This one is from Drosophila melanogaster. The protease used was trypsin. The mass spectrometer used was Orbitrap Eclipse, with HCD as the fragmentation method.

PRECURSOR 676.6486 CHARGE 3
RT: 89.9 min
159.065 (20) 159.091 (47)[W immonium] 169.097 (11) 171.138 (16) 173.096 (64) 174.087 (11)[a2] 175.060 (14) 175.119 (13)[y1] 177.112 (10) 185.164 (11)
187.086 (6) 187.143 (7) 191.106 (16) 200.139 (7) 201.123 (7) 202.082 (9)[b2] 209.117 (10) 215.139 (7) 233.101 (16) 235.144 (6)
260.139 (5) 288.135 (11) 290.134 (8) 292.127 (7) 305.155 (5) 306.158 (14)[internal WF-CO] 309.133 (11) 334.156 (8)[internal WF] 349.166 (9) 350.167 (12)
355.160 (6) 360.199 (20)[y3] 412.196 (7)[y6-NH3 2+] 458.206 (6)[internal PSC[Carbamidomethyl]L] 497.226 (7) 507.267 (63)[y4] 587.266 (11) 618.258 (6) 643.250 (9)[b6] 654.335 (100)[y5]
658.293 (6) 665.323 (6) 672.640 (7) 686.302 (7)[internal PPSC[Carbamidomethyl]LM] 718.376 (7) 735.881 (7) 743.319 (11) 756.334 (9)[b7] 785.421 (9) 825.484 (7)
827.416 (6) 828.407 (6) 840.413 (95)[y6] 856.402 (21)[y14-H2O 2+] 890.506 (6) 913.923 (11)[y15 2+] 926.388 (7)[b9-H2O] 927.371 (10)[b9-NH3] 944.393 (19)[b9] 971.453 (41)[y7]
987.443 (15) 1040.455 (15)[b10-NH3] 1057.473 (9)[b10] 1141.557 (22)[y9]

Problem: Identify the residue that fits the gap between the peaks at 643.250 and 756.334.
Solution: A gap of 113.084 fits leucine or isoleucine (L/I), residue mass 113.084.

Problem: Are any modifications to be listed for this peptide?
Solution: Yes, record carbamidomethylation on C6.

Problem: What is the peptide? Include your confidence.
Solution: NSPPSC[Carbamidomethyl]LMGLMWFFANR, probability 0.99

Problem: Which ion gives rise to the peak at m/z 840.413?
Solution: That's y6 at m/z 840.413, in other words the last 6 residues (WFFANR), charge 1+.

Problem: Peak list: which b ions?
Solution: b2, b6, b7, b9 and b10.

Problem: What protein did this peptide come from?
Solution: Uridine diphosphate glucose pyrophosphatase NUDT14 (CG42813-RA, F2FB73), residues 210 to 226; number of other genes with the same peptide: 1.

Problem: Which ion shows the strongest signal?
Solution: It is y5 at m/z 654.335: the last 5 residues (FFANR), charge 1+.